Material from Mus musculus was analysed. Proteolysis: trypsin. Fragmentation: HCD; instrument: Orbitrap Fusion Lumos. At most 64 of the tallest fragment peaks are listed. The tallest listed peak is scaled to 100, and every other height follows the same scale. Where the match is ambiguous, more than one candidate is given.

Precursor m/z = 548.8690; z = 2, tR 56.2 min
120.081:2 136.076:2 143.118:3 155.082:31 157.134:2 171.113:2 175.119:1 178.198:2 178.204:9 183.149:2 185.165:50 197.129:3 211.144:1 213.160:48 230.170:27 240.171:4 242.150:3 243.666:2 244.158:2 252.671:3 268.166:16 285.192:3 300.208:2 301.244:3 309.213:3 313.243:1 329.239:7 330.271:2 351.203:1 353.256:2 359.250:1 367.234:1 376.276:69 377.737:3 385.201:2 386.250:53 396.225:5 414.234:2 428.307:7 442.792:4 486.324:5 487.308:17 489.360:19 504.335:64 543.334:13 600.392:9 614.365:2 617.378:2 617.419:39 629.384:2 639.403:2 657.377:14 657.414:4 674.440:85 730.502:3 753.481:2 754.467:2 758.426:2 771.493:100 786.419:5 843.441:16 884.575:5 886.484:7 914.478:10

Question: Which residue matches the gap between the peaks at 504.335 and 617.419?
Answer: The step is 113.084; leucine or isoleucine (L/I) has residue mass 113.084 and matches it.

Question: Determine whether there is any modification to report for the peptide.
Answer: Yes, this peptide has a TMT 6/10/11-plex tag on K8.

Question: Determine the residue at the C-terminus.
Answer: K (lysine).

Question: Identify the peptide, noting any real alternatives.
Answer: VLLPGLQK(+229.16)
Probability correct: 99%

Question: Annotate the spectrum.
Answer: internal GL-CO at 143.12, internal PG at 155.08, internal GL at 171.11, internal LP-CO at 183.15, a2 at 185.17, internal LP at 211.14, b2 at 213.16, cleaved tag at 230.17, internal LQ at 242.15, internal LPG at 268.17, y1-NH3 at 359.25, y1 at 376.28, y5-NH3^2 at 377.74, y5^2 at 386.25, internal PGLQ at 396.23, y6^2 at 442.79, y2-H2O at 486.32, y2-NH3 at 487.31, y2 at 504.34, y3-NH3 at 600.39, y3 at 617.42, y4-NH3 at 657.41, y4 at 674.44, y5-NH3 at 754.47, y5 at 771.49, y6 at 884.58